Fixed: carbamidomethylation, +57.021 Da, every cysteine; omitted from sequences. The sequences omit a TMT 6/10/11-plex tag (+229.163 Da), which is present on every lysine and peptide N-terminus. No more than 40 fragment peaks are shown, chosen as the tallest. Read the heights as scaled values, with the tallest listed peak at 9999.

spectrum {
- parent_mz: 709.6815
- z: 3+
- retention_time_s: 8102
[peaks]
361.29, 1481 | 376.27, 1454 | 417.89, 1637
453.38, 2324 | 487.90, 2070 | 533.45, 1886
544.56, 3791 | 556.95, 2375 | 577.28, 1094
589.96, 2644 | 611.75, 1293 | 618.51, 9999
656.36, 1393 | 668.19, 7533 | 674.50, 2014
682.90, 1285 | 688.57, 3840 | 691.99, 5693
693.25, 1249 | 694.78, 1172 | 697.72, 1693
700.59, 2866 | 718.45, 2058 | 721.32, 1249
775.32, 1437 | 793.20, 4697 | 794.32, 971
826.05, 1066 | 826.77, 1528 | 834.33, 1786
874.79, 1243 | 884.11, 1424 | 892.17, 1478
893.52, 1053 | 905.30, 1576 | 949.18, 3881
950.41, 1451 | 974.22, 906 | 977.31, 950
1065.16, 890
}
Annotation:
577.28,y_4
691.99,y_5 +D
793.20,y_6 +T
892.17,y_7 +V
949.18,y_8 +G
611.75,y_10(2+) +CL
721.32,b_4
834.33,b_5 +I
905.30,b_6 +A
1065.16,b_7 +C
589.96,b_8(2+) +L
618.51,b_9(2+) +G
668.19,b_10(2+) +V
718.45,b_11(2+) +T
826.77,b_13(2+) +DT
977.31,b_15(2+) +DW
874.79,b_14-H2O(2+)
693.25,a_4
794.32,y_6 M+1
Match: EAYQIACLGVTDTDWR (99%)
Mods: only the fixed ones; Elemental formula: C90[13C]4H144N23[15N]O30S; Mass error: -3.7 ppm; Matched intensity: 57%; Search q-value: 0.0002; Neutral mass: 2126.023 Da; Order taken from the database: E1-Q4, D14-W15

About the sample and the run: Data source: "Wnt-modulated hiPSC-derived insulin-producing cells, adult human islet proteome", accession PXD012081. Sample species: Homo sapiens. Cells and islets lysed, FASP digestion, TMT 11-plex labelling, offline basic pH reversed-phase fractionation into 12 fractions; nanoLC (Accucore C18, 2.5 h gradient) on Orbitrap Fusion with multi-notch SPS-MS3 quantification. Recorded for this sample: run type: fraction series; material: hiPSC-derived pancreatic endocrine cells and adult pancreatic islets (mixed in TMT pool); extract: basic pH reversed-phase peptide fraction. The digest was prepared with trypsin. Acquisition: CID on Orbitrap Fusion. Fragment masses are of low resolution, good to about 0.5 m/z.